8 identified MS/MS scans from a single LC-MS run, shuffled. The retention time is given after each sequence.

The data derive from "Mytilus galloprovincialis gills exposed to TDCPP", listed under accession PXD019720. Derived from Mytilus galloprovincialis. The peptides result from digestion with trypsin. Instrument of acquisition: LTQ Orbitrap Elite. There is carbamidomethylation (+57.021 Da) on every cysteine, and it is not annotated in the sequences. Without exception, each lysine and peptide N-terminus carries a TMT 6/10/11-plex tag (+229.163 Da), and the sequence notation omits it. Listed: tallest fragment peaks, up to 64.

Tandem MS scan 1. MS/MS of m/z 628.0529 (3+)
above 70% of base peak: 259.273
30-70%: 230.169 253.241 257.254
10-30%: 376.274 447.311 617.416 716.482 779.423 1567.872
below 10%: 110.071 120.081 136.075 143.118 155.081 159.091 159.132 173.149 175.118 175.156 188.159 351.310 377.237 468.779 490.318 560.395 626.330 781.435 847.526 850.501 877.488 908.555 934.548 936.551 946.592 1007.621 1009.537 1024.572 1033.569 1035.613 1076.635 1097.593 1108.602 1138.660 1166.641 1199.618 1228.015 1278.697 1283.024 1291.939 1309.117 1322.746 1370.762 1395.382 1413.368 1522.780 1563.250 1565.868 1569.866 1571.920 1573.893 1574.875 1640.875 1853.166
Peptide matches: {"GKYEVMVGIAK": "99%"}
Matched peaks:
imm Y 136.075
whole tag 230.169
y1 376.274
y2 447.311
b4^2 468.779
y3 560.395
y4 617.416
y5 716.482
y6 847.526
a4 908.555
b4 936.551
y7 946.592
a5 1007.621
b5 1035.613
b8 1322.746
RT: 118.5 min

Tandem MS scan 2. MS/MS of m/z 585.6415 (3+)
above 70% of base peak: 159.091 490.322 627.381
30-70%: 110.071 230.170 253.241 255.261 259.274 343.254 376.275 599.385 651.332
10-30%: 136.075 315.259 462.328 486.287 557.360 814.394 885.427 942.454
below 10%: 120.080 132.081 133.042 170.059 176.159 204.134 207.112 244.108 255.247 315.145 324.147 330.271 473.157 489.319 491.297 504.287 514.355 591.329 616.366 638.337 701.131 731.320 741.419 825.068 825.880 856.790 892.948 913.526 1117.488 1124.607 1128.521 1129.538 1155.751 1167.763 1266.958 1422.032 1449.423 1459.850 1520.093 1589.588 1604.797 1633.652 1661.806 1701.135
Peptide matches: {"LFHWGAYCDK": "99%"}
Matched peaks:
imm H 110.071
imm F 120.080
imm C(cam) 133.042
imm Y 136.075
imm W 159.091
whole tag 230.170
internal WG 244.108
internal WGA 315.145
a1 315.259
internal HW 324.147
b1 343.254
y1 376.275
a2 462.328
b2 490.322
y2 491.297
a3 599.385
b3 627.381
y3 651.332
y4 814.394
y5 885.427
y6 942.454
RT: 128.3 min

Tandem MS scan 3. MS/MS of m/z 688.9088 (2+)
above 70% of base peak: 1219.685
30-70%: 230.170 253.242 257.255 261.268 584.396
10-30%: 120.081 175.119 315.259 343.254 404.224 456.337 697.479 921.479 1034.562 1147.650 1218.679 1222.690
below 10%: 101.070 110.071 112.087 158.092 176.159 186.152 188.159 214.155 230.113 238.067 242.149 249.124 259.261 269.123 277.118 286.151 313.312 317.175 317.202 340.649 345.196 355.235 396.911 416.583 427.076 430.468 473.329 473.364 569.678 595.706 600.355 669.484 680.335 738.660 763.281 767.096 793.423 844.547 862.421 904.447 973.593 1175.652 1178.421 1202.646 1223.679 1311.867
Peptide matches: {"LIQLFETQR": "99%"}
Matched peaks:
imm Q 101.070
imm R-NH3 112.087
imm F 120.081
y1-NH3 158.092
y1 175.119
whole tag 230.170
y2-NH3 286.151
a1 315.259
b1 343.254
internal IQL 355.235
y3 404.224
b2 456.337
b3 584.396
a4 669.484
y5 680.335
b4 697.479
y6 793.423
b5 844.547
y7-NH3 904.447
y7 921.479
b6 973.593
y8 1034.562
RT: 161.0 min

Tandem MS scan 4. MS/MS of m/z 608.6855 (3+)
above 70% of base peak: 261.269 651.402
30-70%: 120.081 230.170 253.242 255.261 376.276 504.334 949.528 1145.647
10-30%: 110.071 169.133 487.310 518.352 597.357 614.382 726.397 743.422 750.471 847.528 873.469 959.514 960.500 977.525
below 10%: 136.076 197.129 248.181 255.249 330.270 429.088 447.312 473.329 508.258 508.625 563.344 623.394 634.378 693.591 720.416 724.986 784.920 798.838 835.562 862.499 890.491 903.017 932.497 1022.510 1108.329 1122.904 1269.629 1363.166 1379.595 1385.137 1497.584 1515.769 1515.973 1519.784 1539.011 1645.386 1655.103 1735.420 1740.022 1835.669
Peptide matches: {"RLDEFSPVFQK": "99%"}
Matched peaks:
imm F 120.081
whole tag 230.170
y1 376.276
y2-NH3 487.310
y2 504.334
b3-NH3 597.357
b3 614.382
y3-NH3 634.378
y3 651.402
b4-NH3 726.397
b4 743.422
y4 750.471
y5 847.528
a5 862.499
b5-NH3 873.469
b5 890.491
a6 949.528
b6-H2O 959.514
b6-NH3 960.500
b6 977.525
RT: 131.6 min

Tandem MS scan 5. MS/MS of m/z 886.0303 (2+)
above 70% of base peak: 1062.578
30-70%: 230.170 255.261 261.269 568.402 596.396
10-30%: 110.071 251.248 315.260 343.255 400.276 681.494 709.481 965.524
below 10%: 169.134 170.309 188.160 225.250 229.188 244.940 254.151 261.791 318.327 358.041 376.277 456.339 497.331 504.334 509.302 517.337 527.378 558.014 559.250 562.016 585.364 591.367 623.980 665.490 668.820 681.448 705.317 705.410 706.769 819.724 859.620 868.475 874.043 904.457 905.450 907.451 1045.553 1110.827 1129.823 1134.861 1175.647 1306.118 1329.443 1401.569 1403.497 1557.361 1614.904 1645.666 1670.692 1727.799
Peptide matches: {"LGPVIPPYNSQK": "99%"}
Matched peaks:
whole tag 230.170
internal GPV 254.151
a1 315.260
b1 343.255
y1 376.277
b2 400.276
b3 497.331
y2 504.334
internal PPYNS 559.250
a4 568.402
y3 591.367
b4 596.396
y4 705.410
b5 709.481
y5 868.475
y6 965.524
y7-NH3 1045.553
y7 1062.578
RT: 131.5 min

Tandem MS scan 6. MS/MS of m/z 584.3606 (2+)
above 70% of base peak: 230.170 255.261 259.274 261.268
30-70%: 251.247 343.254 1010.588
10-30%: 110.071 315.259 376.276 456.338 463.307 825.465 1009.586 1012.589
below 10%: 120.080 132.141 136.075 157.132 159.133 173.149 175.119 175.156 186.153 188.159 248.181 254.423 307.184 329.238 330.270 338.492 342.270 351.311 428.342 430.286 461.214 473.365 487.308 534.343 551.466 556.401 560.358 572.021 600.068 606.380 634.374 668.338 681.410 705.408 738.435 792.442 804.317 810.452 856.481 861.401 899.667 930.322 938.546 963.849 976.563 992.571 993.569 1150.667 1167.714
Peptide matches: {"LSGFASK": "99%"}
Matched peaks:
imm F 120.080
whole tag 230.170
a1 315.259
b1 343.254
y1 376.276
b2 430.286
y2 463.307
b3 487.308
y3 534.343
a4 606.380
b4 634.374
y4 681.410
b5 705.408
y5 738.435
b6 792.442
y6 825.465
prec 1167.714
RT: 101.9 min

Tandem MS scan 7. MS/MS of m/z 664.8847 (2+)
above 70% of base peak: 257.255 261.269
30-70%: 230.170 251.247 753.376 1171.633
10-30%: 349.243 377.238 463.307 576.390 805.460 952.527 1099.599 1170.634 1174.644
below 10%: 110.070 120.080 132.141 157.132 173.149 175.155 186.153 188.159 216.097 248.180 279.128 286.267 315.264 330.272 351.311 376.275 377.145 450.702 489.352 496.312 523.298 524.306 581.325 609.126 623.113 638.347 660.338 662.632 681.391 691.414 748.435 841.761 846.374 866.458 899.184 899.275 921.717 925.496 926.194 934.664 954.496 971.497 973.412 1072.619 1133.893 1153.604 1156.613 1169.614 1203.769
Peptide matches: {"FFGGDLSK": "99%"}
Matched peaks:
imm F 120.080
whole tag 230.170
a1 349.243
y1 376.275
internal FGGD 377.145
b1 377.238
y2 463.307
a2 496.312
b2 524.306
y3 576.390
b3 581.325
b4 638.347
y4 691.414
y5 748.435
b5 753.376
y6 805.460
b6 866.458
y7 952.527
RT: 135.6 min

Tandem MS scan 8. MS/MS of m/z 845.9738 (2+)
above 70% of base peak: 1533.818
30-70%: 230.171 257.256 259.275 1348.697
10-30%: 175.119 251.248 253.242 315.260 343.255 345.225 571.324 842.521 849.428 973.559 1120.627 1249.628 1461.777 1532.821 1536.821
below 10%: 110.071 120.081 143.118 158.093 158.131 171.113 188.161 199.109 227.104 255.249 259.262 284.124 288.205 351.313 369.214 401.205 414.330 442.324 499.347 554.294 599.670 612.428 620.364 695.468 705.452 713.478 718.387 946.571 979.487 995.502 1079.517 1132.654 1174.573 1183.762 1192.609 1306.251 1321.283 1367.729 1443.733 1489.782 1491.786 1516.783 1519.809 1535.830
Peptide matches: {"LVGLTEMFPEGLR": "99%"}
Matched peaks:
imm F 120.081
internal GL-CO 143.118
y1-NH3 158.093
internal GL 171.113
y1 175.119
internal PE-CO 199.109
internal PE 227.104
whole tag 230.171
internal PEG 284.124
y2 288.205
a1 315.260
b1 343.255
y3 345.225
internal GLTE 401.205
a2 414.330
b2 442.324
b3 499.347
y5-NH3 554.294
y5 571.324
b4 612.428
b5-H2O 695.468
b5 713.478
y6 718.387
b6 842.521
y7 849.428
b7 973.559
y9 1079.517
b8 1120.627
y10 1192.609
y11 1249.628
y12 1348.697
RT: 195.2 min